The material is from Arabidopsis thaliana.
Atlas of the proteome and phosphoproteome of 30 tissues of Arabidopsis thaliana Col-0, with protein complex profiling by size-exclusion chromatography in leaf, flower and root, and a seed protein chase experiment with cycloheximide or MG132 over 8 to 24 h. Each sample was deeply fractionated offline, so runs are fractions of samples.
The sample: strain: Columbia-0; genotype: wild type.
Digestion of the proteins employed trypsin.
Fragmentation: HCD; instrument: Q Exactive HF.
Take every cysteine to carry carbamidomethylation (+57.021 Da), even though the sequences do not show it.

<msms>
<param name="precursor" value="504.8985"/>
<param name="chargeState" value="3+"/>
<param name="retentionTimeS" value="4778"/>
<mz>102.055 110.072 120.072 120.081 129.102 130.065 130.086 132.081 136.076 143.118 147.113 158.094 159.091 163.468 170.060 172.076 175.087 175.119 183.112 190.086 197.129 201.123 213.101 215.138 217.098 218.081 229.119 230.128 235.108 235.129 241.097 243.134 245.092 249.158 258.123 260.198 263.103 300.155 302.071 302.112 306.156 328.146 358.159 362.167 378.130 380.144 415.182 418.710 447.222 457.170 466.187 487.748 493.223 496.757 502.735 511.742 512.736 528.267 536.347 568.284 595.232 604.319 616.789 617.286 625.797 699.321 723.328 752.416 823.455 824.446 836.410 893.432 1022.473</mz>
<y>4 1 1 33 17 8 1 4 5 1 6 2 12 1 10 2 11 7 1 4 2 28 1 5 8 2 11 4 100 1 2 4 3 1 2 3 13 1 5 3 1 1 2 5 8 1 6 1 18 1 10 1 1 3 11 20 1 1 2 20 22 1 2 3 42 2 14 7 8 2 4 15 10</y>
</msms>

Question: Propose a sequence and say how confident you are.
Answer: DFDLEGLKECMR [99%]

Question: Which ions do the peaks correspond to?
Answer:
102.055,immonium E
120.081,immonium F
158.094,y1-NH3
175.119,y1
201.123,internal-DL-CO
215.138,internal-LE-CO
229.119,internal-DL
235.108,a2
243.134,internal-LE
245.092,b2-H2O
263.103,b2
300.155,internal-LEG
306.156,y2
358.159,internal-DLE
362.167,y5 2+
378.130,b3
415.182,internal-DLEG
418.710,y6 2+
447.222,y7 2+
466.187,y3
502.735,y8-H2O 2+
511.742,y8 2+
568.284,y9 2+
595.232,y4
616.789,y10-H2O 2+
617.286,y10-NH3 2+
625.797,y10 2+
723.328,y5
836.410,y6
893.432,y7
1022.473,y8

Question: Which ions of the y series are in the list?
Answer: y1, y2, y3, y4, y5, y6, y7, y8, y9 and y10.

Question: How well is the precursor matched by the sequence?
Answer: Since the calculated m/z is 504.8989, the error works out to -0.8 ppm.

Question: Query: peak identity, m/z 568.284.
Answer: m/z 568.284 is assigned as y9 2+, that is, the last 9 residues (LEGLKECMR), charge 2+.

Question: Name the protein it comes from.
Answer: Flavin mononucleotide hydrolase 1, chloroplatic (FHY1, Q84VZ1), residues 110 to 121 (not unique: other genes encoding it, 3).